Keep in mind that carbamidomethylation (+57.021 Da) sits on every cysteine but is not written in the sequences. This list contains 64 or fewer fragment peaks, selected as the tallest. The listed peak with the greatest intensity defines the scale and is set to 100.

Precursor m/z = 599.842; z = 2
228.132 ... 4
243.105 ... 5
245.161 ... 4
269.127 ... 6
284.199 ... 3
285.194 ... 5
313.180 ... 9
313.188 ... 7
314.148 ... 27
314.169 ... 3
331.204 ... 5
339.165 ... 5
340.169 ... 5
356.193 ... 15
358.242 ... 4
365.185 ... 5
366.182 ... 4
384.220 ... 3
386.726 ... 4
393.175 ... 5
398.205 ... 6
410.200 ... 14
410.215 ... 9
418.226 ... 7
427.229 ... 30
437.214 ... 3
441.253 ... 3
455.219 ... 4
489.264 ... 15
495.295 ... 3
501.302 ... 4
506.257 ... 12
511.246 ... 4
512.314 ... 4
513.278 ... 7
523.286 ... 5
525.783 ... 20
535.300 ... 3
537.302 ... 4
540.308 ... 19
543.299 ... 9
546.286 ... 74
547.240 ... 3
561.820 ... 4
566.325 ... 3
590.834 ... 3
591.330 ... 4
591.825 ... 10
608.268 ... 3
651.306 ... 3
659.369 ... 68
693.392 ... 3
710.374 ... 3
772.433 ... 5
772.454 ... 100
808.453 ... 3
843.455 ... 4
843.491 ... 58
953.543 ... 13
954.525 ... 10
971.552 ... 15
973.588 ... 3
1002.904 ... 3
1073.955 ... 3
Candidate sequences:
1. INQALLGASSPK, confident, 99%
Mods: none
Chemical formula: C52H91N15O17
Matched intensity: 69%
Cleavages seen: 8 of 11
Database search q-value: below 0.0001
Source protein: Chromatin structure-remodeling complex subunit RSC4 (RSC4, Q02206)
Protein's organism: Saccharomyces cerevisiae
Neutral mass: 1197.669 Da
Order taken from the database: S9-K12
Assignments:
228.132 ... 4 b2+
243.105 ... 5 n/a
245.161 ... 4 n/a
269.127 ... 6 n/a
284.199 ... 3 n/a
285.194 ... 5 n/a
313.180 ... 9 n/a
313.188 ... 7 y3-H2O+
314.148 ... 27 n/a
314.169 ... 3 y3-NH3+
331.204 ... 5 n/a
339.165 ... 5 b3-NH3+
340.169 ... 5 n/a
356.193 ... 15 b3+
358.242 ... 4 n/a
365.185 ... 5 n/a
366.182 ... 4 n/a
384.220 ... 3 n/a
386.726 ... 4 y8++
393.175 ... 5 n/a
398.205 ... 6 n/a
410.200 ... 14 b4-NH3+
410.215 ... 9 n/a
418.226 ... 7 y4+
427.229 ... 30 b4+
437.214 ... 3 n/a
441.253 ... 3 n/a
455.219 ... 4 n/a
489.264 ... 15 y5+
495.295 ... 3 n/a
501.302 ... 4 n/a
506.257 ... 12 n/a
511.246 ... 4 n/a
512.314 ... 4 a5+
513.278 ... 7 n/a
523.286 ... 5 b5-NH3+
525.783 ... 20 n/a
535.300 ... 3 n/a
537.302 ... 4 n/a
540.308 ... 19 b5+
543.299 ... 9 y11++
546.286 ... 74 y6+
547.240 ... 3 n/a
561.820 ... 4 n/a
566.325 ... 3 n/a
590.834 ... 3 parent-H2O++
591.330 ... 4 parent-NH3++
591.825 ... 10 n/a
608.268 ... 3 n/a
651.306 ... 3 n/a
659.369 ... 68 y7+
693.392 ... 3 b7-NH3+
710.374 ... 3 n/a
772.433 ... 5 n/a
772.454 ... 100 y8+
808.453 ... 3 n/a
843.455 ... 4 n/a
843.491 ... 58 y9+
953.543 ... 13 y10-H2O+
954.525 ... 10 y10-NH3+
971.552 ... 15 y10+
973.588 ... 3 n/a
1002.904 ... 3 n/a
1073.955 ... 3 n/a

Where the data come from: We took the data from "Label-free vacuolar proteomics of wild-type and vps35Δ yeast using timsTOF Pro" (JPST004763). The sample under study is from Saccharomyces cerevisiae. Vacuoles were isolated from wild-type and vps35 deletion Saccharomyces cerevisiae grown to stationary phase and analysed by label-free proteomics. The aim was to identify retromer cargoes that accumulate in vacuoles when the retromer subunit Vps35 is missing. Sample conditions: strain: BY4741; material: isolated vacuoles; genotype: vps35 deletion; time: stationary phase. Enzyme: trypsin. Spectra were acquired on timsTOF Pro.